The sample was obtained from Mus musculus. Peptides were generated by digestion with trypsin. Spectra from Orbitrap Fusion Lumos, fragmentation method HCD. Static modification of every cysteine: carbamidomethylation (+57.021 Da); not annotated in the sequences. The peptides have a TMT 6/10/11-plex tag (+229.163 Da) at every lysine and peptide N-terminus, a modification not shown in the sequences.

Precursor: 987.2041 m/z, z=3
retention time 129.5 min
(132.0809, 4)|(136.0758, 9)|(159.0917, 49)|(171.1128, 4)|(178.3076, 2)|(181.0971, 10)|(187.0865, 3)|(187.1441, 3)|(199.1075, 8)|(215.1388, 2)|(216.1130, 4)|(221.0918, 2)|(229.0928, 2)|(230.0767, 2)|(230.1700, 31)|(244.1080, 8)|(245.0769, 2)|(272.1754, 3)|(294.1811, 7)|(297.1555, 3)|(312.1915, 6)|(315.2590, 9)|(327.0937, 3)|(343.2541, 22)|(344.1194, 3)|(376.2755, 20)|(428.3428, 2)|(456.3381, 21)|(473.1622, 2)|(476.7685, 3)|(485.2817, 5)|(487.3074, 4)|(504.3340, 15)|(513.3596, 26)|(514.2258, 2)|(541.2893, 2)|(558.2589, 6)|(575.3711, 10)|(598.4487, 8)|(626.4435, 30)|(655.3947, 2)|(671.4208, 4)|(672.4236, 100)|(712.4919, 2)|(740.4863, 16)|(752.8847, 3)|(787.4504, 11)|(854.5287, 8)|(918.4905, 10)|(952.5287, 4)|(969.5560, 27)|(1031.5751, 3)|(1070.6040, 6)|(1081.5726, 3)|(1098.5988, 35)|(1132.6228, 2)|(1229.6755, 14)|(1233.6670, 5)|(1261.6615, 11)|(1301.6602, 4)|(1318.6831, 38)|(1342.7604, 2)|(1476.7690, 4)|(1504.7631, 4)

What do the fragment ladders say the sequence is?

At charge 3+, a precursor m/z of 987.2041 gives a neutral mass of 2958.590 Da.

With water plus a proton (19.018) as the starting point, the y ladder from the C-terminus reads:
y1 376.2755: +357.2577 = K(+229.16)
y2 504.3340: +128.0585 = Q
y3 575.3711: +71.0371 = A
y4 672.4236: +97.0525 = P
y5 787.4504: +115.0268 = D
y6 918.4905: +131.0401 = M
y7 1031.5751: +113.0846 = L/I
y8 1132.6228: +101.0477 = T
y9 1229.6755: +97.0527 = P
y10 1342.7604: +113.0849 = L/I
From the last y ion to the intact peptide (MH+): 1616.84 = an unassigned stretch

We read the b series from the N-terminus, starting from a proton (1.007):
b1 343.2541: +342.2468 = L/I with the terminal +229.16
b2 456.3381: +113.0840 = L/I
b3 513.3596: +57.0215 = G
b4 626.4435: +113.0839 = L/I
b5 740.4863: +114.0428 = N
b6 854.5287: +114.0424 = N
b7 969.5560: +115.0273 = D
b8 1098.5988: +129.0428 = E
b9 1261.6615: +163.0627 = Y
b10 1318.6831: +57.0216 = G
b11 1504.7631: +186.0800 = W

Joining the ladders at b 1504.7631 and y 1342.7604: 113.08 = L/I

The match is IIGINNDEYGWILPTIMDPAQK (calculated mass 2958.593 Da). The masses do not tell L from I, so that choice is not read from the ladders.

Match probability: 99%
Fragment matches:
y1	376.2755
y2	504.3340
y3	575.3711
y4	672.4236
y5	787.4504
y6	918.4905
y7	1031.5751
y8	1132.6228
y9	1229.6755
y10	1342.7604
b1	343.2541
b2	456.3381
b3	513.3596
b4	626.4435
b5	740.4863
b6	854.5287
b7	969.5560
b8	1098.5988
b9	1261.6615
b10	1318.6831
b11	1504.7631
y2-NH3	487.3074
y4-NH3	655.3947
b7-NH3	952.5287
b8-NH3	1081.5726
b10-NH3	1301.6602
a1	315.2590
a2	428.3428
a4	598.4487
a5	712.4919
a8	1070.6040
a9	1233.6670
a11	1476.7690
int IG	171.1128
int PT-H2O	181.0971
int TI-CO	187.1441
int PT	199.1075
int TI	215.1388
int GW-CO	216.1130
int YG	221.0918
int NN	229.0928
int ND	230.0767
int GW	244.1080
int DE	245.0769
int LPT-H2O	294.1811
int PAQ	297.1555
int LPT	312.1915
int NND	344.1194
int NNDE	473.1622
int PTIMD	558.2589
imm Y	136.0758
imm W	159.0917
whole tag	230.1700